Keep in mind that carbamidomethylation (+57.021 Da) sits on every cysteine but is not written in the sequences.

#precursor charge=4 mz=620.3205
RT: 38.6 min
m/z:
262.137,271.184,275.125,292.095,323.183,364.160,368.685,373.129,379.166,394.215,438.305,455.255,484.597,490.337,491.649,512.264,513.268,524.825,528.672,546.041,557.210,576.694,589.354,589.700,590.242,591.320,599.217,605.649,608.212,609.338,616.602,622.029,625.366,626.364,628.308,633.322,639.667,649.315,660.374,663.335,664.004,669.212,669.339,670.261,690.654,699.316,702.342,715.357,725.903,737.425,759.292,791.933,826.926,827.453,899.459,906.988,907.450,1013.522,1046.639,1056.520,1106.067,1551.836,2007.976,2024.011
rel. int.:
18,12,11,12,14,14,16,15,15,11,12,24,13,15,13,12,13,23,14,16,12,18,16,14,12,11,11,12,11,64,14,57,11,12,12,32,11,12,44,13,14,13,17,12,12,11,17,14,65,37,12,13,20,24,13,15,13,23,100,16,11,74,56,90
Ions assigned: 262.14 (y(2)), 438.31 (internal-PVLK), 455.26 (b(5)), 591.32 (y(5)-H2O), 609.34 (y(5)), 660.37 (y(12)^2), 725.90 (y(13)^2), 737.43 (y(6)), 1046.64 (y(9)), 1551.84 (y(14)), 2024.01 (y(18))
Peptide candidates:
1. GIVANPNCTTMAAMPVLKPLHDK, good
Formula: C107H180N30O31S3
Monoisotopic mass: 2477.2593 Da
Error: -2.6 ppm
Intensity explained: 39%
Bonds covered: 8 of 22
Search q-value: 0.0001
Order not shown by the fragments: G1-N5, P6-T9, A12-M14, P15-L17, P19-H21, D22-K23

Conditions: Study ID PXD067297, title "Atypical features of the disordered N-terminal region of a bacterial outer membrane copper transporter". The sample derives from Caulobacter vibrioides NA1000. Conditions of this sample: strain: NA1000; medium: PYE. Proteins were subjected to digestion with trypsin. Measurements were performed with timsTOF Pro as the instrument.